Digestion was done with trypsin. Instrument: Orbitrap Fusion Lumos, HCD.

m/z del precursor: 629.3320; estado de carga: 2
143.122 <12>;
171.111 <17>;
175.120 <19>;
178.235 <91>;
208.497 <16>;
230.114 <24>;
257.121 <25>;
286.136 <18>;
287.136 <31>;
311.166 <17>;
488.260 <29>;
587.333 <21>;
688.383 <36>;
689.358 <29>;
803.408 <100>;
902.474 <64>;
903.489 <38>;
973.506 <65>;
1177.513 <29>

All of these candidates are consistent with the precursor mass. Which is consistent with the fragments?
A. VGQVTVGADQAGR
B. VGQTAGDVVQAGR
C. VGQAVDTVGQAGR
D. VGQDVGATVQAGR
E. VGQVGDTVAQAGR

Selected: C, VGQAVDTVGQAGR.

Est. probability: 99%
Fragment matches:
175.120,y1
488.260,y5
587.333,y6
688.383,y7
803.408,y8
902.474,y9
973.506,y10